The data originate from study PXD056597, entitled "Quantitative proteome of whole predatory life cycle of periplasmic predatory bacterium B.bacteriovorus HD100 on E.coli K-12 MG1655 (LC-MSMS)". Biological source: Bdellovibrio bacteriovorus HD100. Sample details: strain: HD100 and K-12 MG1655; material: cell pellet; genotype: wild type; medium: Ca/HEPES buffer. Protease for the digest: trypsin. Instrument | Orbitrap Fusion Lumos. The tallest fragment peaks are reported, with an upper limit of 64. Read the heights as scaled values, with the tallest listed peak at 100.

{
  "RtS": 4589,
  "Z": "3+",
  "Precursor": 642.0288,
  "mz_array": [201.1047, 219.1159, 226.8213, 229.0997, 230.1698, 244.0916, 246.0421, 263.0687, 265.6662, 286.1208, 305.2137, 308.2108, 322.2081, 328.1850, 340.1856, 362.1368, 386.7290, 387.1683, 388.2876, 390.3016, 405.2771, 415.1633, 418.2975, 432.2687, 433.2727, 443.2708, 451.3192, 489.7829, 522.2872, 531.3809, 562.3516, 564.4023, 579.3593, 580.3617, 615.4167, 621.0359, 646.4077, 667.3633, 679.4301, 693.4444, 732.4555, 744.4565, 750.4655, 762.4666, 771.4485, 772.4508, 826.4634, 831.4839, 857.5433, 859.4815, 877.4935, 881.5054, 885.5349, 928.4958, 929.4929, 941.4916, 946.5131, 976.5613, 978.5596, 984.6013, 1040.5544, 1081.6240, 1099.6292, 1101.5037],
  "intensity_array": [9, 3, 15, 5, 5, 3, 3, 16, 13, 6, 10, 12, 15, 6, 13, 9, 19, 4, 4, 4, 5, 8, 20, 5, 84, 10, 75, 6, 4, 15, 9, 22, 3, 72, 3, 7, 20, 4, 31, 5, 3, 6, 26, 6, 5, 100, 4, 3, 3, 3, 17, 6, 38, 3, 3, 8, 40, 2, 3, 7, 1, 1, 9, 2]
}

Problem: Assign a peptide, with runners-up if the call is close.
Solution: [TMTpro]-LLDQGDPMGEIK[TMTpro] (0.99)

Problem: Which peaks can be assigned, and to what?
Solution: 286.1208: int. PMG, 305.2137: whole tag, 390.3016: a1, 415.1633: int. PMGE, 418.2975: b1, 451.3192: y1, 489.7829: y6^2, 531.3809: b2, 564.4023: y2, 646.4077: b3, 693.4444: y3, 732.4555: y4-18, 750.4655: y4, 831.4839: b5, 881.5054: y5, 928.4958: b6-18, 929.4929: b6-17, 946.5131: b6, 978.5596: y6
Probable co-eluting peptide: [TMTpro]-QPLELVDM[Oxidation]VEK[TMTpro] (3+), giving 580.3617: y2, 679.4301: y3, 772.4508: b4, 826.4634: y4, 885.5349: b5, 941.4916: y5, 984.6013: b6, 1040.5544: y6, 1099.6292: b7